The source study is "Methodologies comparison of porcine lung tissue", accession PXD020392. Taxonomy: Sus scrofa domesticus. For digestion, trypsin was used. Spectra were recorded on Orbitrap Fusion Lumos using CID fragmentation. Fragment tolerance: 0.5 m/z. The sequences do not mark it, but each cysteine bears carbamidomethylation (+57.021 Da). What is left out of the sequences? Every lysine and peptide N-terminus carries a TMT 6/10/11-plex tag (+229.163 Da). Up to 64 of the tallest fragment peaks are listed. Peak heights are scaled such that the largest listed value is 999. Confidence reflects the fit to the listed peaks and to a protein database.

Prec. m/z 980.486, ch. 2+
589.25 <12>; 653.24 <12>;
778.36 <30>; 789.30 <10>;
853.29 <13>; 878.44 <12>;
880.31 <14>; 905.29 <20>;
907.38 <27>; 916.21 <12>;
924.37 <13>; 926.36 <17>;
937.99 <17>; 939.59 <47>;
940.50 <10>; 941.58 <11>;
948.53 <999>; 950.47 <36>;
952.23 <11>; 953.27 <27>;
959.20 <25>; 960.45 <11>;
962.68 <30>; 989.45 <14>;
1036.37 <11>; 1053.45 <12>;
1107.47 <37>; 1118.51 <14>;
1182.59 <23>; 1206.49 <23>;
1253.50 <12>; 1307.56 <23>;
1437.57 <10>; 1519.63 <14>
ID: FM[Oxidation]ETVAEEALQQYR [highly likely, 90%]
Modified residues: oxidation on M2; Molecular formula: C83[13C]4H135N20[15N]O28S; Explained intensity: 12%; Backbone bonds with an ion: 6 of 13; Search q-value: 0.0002; Order taken from the database: F1-E3, A6-E7, L10-R14
Interpreted peaks:
y6: 778.36
y7: 907.38
b7: 1053.45
y9: 1107.47
b8: 1182.59
y10: 1206.49
b9: 1253.50
y11: 1307.56